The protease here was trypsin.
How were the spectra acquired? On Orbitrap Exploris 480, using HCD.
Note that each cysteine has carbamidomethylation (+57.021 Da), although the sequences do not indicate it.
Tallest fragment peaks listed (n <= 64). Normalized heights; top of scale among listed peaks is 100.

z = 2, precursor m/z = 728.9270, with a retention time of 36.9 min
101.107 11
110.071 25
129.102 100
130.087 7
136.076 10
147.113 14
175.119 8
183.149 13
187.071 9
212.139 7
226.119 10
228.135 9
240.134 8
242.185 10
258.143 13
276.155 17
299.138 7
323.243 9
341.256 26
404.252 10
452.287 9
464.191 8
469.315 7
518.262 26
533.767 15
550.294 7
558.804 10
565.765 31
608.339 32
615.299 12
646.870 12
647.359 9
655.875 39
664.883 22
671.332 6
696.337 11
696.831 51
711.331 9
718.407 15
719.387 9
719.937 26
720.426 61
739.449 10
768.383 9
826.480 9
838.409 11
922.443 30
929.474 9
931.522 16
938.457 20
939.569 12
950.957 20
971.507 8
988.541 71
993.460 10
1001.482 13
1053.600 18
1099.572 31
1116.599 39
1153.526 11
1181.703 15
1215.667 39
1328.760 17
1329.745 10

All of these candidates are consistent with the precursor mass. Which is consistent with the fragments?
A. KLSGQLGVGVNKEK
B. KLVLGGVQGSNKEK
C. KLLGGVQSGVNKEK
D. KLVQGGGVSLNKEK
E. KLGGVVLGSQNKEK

D. b and y ions matched in the spectrum: 12 for A, 15 for B, 14 for C, 21 for D and 12 for E.

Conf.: confident
Explained peaks: 101.107 = a1 | 129.102 = y1-H2O | 130.087 = y1-NH3 | 147.113 = y1 | 228.135 = int. VQ | 242.185 = b2 | 258.143 = y2-H2O | 276.155 = y2 | 323.243 = b3-H2O | 341.256 = b3 | 404.252 = y3 | 452.287 = b4-NH3 | 469.315 = b4 | 550.294 = y11-NH3^2+ | 558.804 = y11^2+ | 608.339 = y12^2+ | 646.870 = b13-H2O^2+ | 647.359 = b13-NH3^2+ | 655.875 = b13^2+ | 664.883 = y13^2+ | 718.407 = y6 | 720.426 = parent-NH3^2+ | 739.449 = b8 | 826.480 = b9 | 931.522 = y9 | 939.569 = b10 | 971.507 = y10-NH3 | 988.541 = y10 | 1053.600 = b11 | 1099.572 = y11-NH3 | 1116.599 = y11 | 1181.703 = b12 | 1215.667 = y12 | 1328.760 = y13